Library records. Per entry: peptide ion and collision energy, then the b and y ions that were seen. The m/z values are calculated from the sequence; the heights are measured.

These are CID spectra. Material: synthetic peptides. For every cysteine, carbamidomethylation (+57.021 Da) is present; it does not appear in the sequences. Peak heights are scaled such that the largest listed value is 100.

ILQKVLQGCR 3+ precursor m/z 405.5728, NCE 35
[168.078] 1 = y2++
[175.119] 1 = y1
[227.175] 13 = b2
[242.168] 1 = b4++
[260.618] 1 = y4++
[291.702] 1 = b5++
[317.160] 1 = y5++
[348.244] 1 = b6++
[355.234] 1 = b3
[366.695] 1 = y6++
[392.171] 4 = y3
[430.742] 5 = y7++
[483.329] 1 = b4
[494.771] 100 = y8++
[520.230] 2 = y4
[551.313] 21 = y9++
[582.397] 1 = b5
[633.314] 1 = y5
[695.481] 1 = b6
[732.382] 1 = y6
[823.540] 1 = b7
[860.477] 1 = y7

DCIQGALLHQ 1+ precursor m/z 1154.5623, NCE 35
[389.149] 1 = b3
[397.219] 4 = y3
[510.303] 5 = y4
[517.208] 2 = b4
[574.229] 1 = b5
[581.341] 4 = y5
[638.362] 12 = y6
[645.266] 6 = b6
[758.350] 19 = b7
[766.421] 3 = y7
[871.434] 25 = b8
[879.505] 5 = y8
[1008.493] 100 = b9
[1039.535] 30 = y9

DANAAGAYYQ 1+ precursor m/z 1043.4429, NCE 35
[301.114] 1 = b3
[310.140] 3 = y2
[372.151] 1 = b4
[443.188] 2 = b5
[473.203] 4 = y3
[500.210] 2 = b6
[544.240] 6 = y4
[571.247] 18 = b7
[601.262] 24 = y5
[672.299] 26 = y6
[734.310] 65 = b8
[743.336] 14 = y7
[857.379] 14 = y8
[897.374] 100 = b9
[928.416] 4 = y9

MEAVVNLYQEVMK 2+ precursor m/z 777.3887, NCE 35
[261.090] 16 = b2
[278.153] 9 = y2
[332.127] 28 = b3
[377.222] 11 = y3
[399.197] 6 = y6++
[431.196] 28 = b4
[506.264] 21 = y4
[530.264] 25 = b5
[562.294] 5 = y9++
[634.323] 25 = y5
[644.307] 10 = b6
[647.347] 27 = y11++
[757.391] 23 = b7
[797.386] 56 = y6
[910.470] 19 = y7
[920.455] 10 = b8
[1024.513] 100 = y8
[1048.513] 8 = b9
[1123.582] 74 = y9
[1177.556] 7 = b10
[1222.650] 15 = y10
[1276.624] 14 = b11
[1293.687] 22 = y11
[1407.665] 14 = b12
[1422.730] 1 = y12

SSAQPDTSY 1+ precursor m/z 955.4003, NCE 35
[370.161] 1 = y3
[374.167] 1 = b4
[471.220] 1 = b5
[485.188] 1 = y4
[582.241] 100 = y5
[586.247] 2 = b6
[687.294] 16 = b7
[710.299] 7 = y6
[774.326] 22 = b8
[781.336] 4 = y7
[868.368] 1 = y8

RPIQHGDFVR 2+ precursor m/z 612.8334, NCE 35
[175.119] 4 = y1
[254.161] 2 = b2
[274.187] 1 = y2
[297.156] 1 = y5++
[316.685] 1 = b5++
[345.196] 1 = b6++
[365.685] 1 = y6++
[367.245] 1 = b3
[402.709] 12 = b7++
[421.256] 100 = y3
[429.714] 1 = y7++
[476.243] 18 = b8++
[486.257] 3 = y8++
[495.304] 5 = b4
[525.778] 13 = b9++
[534.783] 9 = y9++
[536.283] 3 = y4
[593.304] 8 = y5
[632.363] 5 = b5
[689.384] 3 = b6
[730.363] 5 = y6
[804.411] 96 = b7
[858.422] 2 = y7
[951.480] 5 = b8
[971.506] 4 = y8
[1050.548] 21 = b9
[1068.558] 24 = y9

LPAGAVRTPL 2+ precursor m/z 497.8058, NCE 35
[211.144] 6 = b2
[229.155] 5 = y2
[282.181] 4 = b3
[293.190] 1 = y5++
[328.708] 1 = y6++
[330.202] 2 = y3
[333.208] 1 = b7++
[339.203] 2 = b4
[357.219] 1 = y7++
[383.732] 1 = b8++
[392.737] 3 = y8++
[410.240] 6 = b5
[432.259] 9 = b9++
[441.264] 100 = y9++
[486.303] 7 = y4
[509.308] 2 = b6
[585.372] 13 = y5
[656.409] 5 = y6
[665.409] 2 = b7
[713.430] 19 = y7
[766.457] 6 = b8
[784.468] 24 = y8
[863.510] 1 = b9
[881.520] 3 = y9

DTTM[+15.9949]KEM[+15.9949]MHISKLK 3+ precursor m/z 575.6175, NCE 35
[217.082] 4 = b2
[238.166] 1 = y4++
[260.197] 3 = y2
[297.134] 1 = b5++
[318.130] 1 = b3
[361.655] 1 = b6++
[363.237] 4 = y6++
[388.292] 4 = y3
[435.173] 2 = b7++
[465.165] 4 = b4
[475.324] 10 = y4
[502.275] 9 = y8++
[566.796] 100 = y9++
[569.222] 22 = b9++
[588.408] 22 = y5
[593.260] 5 = b5
[625.764] 14 = b10++
[630.844] 11 = y10++
[669.280] 3 = b11++
[704.361] 14 = y11++
[722.303] 10 = b6
[725.467] 9 = y6
[733.328] 11 = b12++
[754.885] 17 = y12++
[789.870] 16 = b13++
[805.409] 6 = y13++
[856.507] 2 = y7
[869.338] 2 = b7
[1000.378] 2 = b8
[1003.543] 7 = y8
[1132.585] 1 = y9
[1137.437] 1 = b9
[1250.521] 1 = b10